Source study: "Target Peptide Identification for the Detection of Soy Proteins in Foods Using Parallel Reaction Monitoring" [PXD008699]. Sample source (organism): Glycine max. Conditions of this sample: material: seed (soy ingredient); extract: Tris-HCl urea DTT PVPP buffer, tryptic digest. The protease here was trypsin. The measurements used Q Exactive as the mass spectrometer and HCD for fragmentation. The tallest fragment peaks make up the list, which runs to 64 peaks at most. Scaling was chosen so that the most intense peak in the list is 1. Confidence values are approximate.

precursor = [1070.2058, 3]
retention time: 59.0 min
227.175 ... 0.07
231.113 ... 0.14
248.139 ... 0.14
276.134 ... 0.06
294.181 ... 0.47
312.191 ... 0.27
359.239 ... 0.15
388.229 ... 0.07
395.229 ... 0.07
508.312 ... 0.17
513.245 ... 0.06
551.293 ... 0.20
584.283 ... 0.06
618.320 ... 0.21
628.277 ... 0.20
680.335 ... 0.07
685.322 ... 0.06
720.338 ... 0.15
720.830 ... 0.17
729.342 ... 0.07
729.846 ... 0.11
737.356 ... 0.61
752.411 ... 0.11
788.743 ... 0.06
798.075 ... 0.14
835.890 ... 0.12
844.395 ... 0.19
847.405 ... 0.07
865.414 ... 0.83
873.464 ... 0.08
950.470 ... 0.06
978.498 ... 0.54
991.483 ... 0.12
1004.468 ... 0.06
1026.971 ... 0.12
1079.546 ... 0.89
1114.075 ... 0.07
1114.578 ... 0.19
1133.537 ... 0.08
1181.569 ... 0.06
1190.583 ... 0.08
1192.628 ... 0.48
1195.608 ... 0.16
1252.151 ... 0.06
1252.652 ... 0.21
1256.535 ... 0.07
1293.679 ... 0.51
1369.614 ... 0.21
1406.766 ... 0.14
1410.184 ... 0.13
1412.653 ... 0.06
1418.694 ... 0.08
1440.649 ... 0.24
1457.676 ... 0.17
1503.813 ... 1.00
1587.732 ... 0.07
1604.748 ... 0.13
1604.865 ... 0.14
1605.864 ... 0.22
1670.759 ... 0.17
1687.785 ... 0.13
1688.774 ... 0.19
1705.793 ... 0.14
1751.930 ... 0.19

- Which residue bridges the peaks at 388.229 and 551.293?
  Here the gap is 163.064, a match for tyrosine (Y) with its residue mass of 163.063.

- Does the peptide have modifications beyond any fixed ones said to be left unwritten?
  Negative.

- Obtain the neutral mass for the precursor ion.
  3207.596 Da. Working: subtract the proton mass 1.00728 from the m/z, then multiply by 3.

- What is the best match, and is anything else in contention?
  QFQNQDIFHDLAFTPLTITLQGEYNVR
Certainty: almost certain, 99%

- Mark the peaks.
  y13 = 1503.813, y9 = 1079.546, y7 = 865.414, y6 = 737.356, y8 = 978.498, y11 = 1293.679, y10 = 1192.628, internal-TPL-H2O = 294.181, internal-TPL = 312.191, b12-NH3 = 1440.649, y14 M+1 = 1605.864, b11-NH3 = 1369.614, b5-H2O = 628.277, y4 = 551.293, y15 = 1751.930, b14-NH3 = 1688.774, b14-H2O^2 = 844.395, b12-NH3^2 = 720.830, b12 = 1457.676, a2 = 248.139, y14 = 1604.865, y12 = 1406.766, b14 = 1705.793, b14-H2O = 1687.785, b13 = 1604.748, y13^2 = 752.411, b12^2 M+1 = 729.846, y5 = 680.335, y7-H2O = 847.405, b10-NH3 = 1256.535, y3 = 388.229, b12^2 = 729.342, b13-NH3 = 1587.732, b2 = 276.134, internal-DIFH = 513.245